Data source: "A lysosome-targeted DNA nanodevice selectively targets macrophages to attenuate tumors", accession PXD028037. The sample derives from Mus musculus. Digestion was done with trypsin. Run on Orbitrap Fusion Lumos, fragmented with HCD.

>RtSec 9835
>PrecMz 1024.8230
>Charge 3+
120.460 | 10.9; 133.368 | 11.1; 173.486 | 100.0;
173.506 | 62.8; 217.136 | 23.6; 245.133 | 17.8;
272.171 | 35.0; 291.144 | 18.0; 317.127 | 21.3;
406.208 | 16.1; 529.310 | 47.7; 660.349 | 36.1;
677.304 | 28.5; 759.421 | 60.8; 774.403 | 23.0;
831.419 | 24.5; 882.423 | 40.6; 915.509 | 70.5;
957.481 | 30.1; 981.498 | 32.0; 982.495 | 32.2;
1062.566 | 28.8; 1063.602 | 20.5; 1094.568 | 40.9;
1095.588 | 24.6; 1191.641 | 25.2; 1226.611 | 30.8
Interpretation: MLSELKEEYDDLAESEQFGVVMGTVPR
How sure: probable
Molecular formula: C133H210N32O47S2; Share of listed intensity explained: 41%; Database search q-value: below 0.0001; From protein: Protein diaphanous homolog 1 (Diaph1, O08808); Position in protein: 889-915; Organism: Mus musculus; Order not shown by the fragments: M1-L2, S3-E7, E8-D11, L12-Q17, G19-V20, G23-V25, P26-R27
Interpreted peaks: y9 (915.509); y7 (759.421); y5 (529.310); y6 (660.349); y2 (272.171); y10 (1062.566); b11++ (677.304); b7 (831.419); a2 (217.136); b2 (245.133)